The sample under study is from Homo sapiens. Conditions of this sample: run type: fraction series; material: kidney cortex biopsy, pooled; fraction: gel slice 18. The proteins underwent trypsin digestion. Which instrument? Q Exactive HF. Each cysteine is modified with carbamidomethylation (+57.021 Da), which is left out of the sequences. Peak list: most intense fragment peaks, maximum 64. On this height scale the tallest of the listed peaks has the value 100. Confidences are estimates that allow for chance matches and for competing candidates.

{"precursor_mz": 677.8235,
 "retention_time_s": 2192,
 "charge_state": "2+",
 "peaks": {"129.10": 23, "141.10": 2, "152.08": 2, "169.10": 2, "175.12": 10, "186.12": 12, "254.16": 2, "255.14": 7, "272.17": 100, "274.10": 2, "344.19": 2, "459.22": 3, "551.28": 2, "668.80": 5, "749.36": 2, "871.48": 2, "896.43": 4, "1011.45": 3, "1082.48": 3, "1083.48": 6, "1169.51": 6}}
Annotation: 272.17 y2 | 186.12 b2 | 175.12 y1 | 255.14 b3-H2O | 1169.51 y10 | 1083.48 b10 | 896.43 y7 | 459.22 b5 | 1011.45 y8 | 1082.48 y9 | 749.36 y6 | 254.16 y2-H2O | 169.10 b2-NH3 | 274.10 int. SAD | 344.19 b4
Proposed sequence: GKSADFTNFDPR
Conf.: firm, 99%
Modified residues: none | Molecular formula: C59H87N17O20 | Precursor error: +0.8 ppm | Intensity explained: 83% | From protein: Carbonic anhydrase 2 (CA2, P00918) | Species: Homo sapiens | Precursor neutral mass: 1353.632 Da